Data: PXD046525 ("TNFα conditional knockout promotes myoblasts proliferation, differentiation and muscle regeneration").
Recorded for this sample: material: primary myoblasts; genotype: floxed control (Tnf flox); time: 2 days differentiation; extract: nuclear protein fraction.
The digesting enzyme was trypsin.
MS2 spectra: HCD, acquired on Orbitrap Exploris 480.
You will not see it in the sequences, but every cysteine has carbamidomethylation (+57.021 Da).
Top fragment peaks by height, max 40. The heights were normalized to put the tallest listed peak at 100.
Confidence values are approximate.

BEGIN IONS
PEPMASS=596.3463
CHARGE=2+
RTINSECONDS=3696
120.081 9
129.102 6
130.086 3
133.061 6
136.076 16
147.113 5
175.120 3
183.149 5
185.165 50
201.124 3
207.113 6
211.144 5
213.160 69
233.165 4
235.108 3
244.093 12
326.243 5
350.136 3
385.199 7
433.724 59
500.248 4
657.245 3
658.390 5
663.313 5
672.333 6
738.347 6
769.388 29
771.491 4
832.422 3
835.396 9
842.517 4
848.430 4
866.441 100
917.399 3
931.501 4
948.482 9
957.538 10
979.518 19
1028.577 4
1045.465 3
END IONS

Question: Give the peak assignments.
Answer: 147.11 y1 +K; 672.33 y6; 769.39 y7 +P; 385.20 y7^2+; 866.44 y8 +P; 433.72 y8^2+; 979.52 y9 +I; 213.16 b2 +VI; 326.24 b3 +I; 129.10 y1-H2O; 130.09 y1-NH3; 848.43 y8-H2O; 185.17 a2; 183.15 internal-IP-CO; 207.11 internal-SF-CO; 211.14 internal-IP; 235.11 internal-SF; 500.25 internal-PPSFA; 663.31 internal-PPSFAY; 120.08 F immonium; 136.08 Y immonium

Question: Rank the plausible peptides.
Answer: VIIPPSFAYGK (almost certain, 99%)